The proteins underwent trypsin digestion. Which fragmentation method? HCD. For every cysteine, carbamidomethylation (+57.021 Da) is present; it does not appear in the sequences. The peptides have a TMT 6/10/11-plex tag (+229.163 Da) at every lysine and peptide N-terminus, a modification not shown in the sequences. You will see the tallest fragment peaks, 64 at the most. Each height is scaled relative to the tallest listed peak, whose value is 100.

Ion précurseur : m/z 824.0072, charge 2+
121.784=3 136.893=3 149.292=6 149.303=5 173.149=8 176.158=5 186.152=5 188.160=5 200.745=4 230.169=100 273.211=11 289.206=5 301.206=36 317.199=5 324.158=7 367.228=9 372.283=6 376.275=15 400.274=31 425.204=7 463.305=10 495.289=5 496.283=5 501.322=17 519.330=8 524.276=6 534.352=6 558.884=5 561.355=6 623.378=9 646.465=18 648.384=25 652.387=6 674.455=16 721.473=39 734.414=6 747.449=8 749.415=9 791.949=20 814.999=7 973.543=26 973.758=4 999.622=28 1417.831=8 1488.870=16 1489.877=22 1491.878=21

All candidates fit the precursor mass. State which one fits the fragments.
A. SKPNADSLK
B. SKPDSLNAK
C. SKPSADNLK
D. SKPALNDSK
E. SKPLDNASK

Select E (SKPLDNASK). Matched b and y ions: 4 for A, 5 for B, 4 for C, 5 for D and 8 for E.

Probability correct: 99%
Fragment annotation: 376.275 y1 | 463.305 y2 | 534.352 y3 | 648.384 y4 | 973.543 y7 | 317.199 b1 | 674.455 b2 | 999.622 b5 | 289.206 a1 | 646.465 a2 | 814.999 precursor-H2O(2+) | 230.169 intact tag